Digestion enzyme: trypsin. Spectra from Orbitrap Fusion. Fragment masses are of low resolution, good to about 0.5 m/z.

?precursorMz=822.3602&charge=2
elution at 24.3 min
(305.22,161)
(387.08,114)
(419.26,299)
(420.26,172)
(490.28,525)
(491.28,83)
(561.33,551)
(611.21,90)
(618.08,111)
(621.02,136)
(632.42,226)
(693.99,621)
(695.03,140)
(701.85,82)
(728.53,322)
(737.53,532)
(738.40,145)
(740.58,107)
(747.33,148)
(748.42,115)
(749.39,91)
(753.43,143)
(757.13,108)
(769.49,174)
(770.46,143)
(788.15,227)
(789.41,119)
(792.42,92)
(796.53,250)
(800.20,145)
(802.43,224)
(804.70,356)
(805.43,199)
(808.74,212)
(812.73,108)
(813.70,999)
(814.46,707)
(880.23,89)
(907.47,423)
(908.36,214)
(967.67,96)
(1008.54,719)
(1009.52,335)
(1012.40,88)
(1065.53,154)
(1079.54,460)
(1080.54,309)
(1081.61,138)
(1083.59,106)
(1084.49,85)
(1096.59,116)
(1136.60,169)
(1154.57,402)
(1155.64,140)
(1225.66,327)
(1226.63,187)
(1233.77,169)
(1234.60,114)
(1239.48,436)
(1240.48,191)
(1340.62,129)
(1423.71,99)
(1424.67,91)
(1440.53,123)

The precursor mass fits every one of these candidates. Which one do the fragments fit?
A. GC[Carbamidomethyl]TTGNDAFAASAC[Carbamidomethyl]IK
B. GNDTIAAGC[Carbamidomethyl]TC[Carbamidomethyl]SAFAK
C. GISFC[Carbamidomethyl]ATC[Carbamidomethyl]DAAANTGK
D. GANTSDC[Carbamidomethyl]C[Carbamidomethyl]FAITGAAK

GISFC[Carbamidomethyl]ATC[Carbamidomethyl]DAAANTGK, listed as C. b and y ions matched in the spectrum: 2 for A, 0 for B, 17 for C and 1 for D.

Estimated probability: 0.99
Fragment annotation: 305.22 -> y3; 419.26 -> y4; 490.28 -> y5; 561.33 -> y6; 632.42 -> y7; 747.33 -> y8; 907.47 -> y9; 1008.54 -> y10; 1079.54 -> y11; 1239.48 -> y12; 693.99 -> y13^2; 1012.40 -> b9; 1083.59 -> b10; 1154.57 -> b11; 1225.66 -> b12; 1440.53 -> b14; 1065.53 -> b10-H2O; 1136.60 -> b11-H2O; 1423.71 -> b14-NH3; 737.53 -> y14^2 or b7; 813.70 -> prec-H2O^2; 491.28 -> y5 isotope; 908.36 -> y9 isotope; 1009.52 -> y10 isotope; 1080.54 -> y11 isotope; 1084.49 -> b10 isotope; 1155.64 -> b11 isotope; 1226.63 -> b12 isotope; 1240.48 -> y12 isotope; 1424.67 -> b14-NH3 isotope